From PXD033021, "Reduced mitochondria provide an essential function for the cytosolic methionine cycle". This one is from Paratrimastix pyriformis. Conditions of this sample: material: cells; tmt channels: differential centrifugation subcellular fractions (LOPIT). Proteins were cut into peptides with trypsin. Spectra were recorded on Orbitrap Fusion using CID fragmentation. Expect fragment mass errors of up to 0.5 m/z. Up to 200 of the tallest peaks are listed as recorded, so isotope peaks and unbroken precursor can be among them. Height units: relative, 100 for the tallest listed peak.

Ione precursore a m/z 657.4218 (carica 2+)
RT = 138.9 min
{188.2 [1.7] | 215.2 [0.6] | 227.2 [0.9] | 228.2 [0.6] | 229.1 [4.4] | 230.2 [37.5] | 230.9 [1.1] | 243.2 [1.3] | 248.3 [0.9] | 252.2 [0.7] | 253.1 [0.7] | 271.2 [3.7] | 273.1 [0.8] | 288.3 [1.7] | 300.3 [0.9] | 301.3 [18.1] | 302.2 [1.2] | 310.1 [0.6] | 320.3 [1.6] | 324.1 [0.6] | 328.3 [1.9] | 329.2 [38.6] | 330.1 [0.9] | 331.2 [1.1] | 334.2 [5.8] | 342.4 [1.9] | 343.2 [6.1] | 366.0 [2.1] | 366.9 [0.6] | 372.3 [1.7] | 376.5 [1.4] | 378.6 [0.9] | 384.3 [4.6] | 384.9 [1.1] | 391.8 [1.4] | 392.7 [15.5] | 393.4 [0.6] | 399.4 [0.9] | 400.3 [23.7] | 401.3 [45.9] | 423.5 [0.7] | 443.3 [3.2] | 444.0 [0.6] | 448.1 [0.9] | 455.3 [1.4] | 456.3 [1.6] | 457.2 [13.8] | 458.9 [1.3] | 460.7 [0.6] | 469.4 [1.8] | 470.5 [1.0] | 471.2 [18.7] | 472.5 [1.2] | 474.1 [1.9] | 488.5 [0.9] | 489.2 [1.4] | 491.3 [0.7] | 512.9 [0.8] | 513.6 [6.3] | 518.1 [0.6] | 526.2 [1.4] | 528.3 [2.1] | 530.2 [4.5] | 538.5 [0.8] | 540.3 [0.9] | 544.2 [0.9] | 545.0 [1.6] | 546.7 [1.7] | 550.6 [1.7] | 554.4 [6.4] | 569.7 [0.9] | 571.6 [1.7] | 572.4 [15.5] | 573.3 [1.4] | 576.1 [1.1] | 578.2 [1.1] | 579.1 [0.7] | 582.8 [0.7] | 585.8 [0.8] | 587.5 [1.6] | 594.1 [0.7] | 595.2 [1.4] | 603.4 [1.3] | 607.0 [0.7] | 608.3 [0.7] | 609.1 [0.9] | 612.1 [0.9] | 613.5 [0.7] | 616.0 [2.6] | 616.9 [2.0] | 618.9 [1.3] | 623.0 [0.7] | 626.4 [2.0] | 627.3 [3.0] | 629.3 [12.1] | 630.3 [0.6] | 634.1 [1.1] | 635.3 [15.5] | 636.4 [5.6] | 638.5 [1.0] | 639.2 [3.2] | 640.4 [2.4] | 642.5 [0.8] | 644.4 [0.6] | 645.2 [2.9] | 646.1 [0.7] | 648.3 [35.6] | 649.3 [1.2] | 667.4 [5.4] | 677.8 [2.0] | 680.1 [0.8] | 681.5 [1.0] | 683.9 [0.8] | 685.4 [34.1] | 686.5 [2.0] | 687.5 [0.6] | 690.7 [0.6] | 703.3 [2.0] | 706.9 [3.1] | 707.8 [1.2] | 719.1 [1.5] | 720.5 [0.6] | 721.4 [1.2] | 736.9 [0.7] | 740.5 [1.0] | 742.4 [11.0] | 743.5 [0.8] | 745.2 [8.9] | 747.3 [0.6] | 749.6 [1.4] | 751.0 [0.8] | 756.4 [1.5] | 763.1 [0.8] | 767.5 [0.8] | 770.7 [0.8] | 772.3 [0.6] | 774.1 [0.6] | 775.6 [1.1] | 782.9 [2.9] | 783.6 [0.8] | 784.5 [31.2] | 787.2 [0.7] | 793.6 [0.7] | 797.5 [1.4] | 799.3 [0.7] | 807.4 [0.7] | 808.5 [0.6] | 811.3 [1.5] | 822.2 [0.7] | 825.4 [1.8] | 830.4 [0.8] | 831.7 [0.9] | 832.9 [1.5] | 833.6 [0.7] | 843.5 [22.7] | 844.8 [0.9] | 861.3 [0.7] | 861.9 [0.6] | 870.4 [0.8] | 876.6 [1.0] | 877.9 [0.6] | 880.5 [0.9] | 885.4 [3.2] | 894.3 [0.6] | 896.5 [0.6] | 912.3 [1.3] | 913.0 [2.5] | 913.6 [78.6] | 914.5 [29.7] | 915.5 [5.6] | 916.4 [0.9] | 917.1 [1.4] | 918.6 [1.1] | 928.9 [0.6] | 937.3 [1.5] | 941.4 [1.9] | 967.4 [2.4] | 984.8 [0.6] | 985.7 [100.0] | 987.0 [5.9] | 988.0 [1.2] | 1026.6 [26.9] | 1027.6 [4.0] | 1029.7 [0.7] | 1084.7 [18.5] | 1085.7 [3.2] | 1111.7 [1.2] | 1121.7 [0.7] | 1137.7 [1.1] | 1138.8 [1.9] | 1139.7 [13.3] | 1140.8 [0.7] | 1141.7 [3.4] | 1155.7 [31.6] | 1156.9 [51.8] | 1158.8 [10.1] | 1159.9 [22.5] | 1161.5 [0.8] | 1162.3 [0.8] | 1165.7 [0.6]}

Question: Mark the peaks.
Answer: 271.2 [y(2)-NH3]; 301.3 [a(1)]; 329.2 [b(1)]; 384.3 [y(3)-NH3]; 400.3 [b(2)]; 401.3 [y(3)]; 443.3 [a(3)]; 471.2 [b(3)]; 530.2 [y(4)]; 554.4 [b(4)-H2O]; 572.4 [b(4)]; 573.3 [b(4) 13C]; 629.3 [y(5)]; 630.3 [y(5) 13C]; 648.3 [precursor-H2O 2+]; 667.4 [b(5)-H2O]; 685.4 [b(5)]; 686.5 [b(5) 13C]; 742.4 [y(6)]; 743.5 [y(6) 13C]; 784.5 [b(6)]; 843.5 [y(7)]; 913.6 [b(7)]; 985.7 [y(9)]; 1026.6 [b(8)]; 1027.6 [b(8) 13C]; 1139.7 [b(9)]; 1140.8 [b(9) 13C]

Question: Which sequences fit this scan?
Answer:
- [TMT6plex]-VAATLVELLR - almost certain

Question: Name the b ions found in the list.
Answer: b1, b2, b3, b4, b5, b6, b7, b8 and b9.

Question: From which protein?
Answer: Uncharacterized protein (PAPYR_9225, A0ABQ8UDK3), residues 180 to 189.

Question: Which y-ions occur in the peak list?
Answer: y3, y4, y5, y6, y7 and y9.

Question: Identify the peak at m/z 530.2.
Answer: m/z 530.2 is due to y(4), that is, the last 4 residues (ELLR), charge 1+.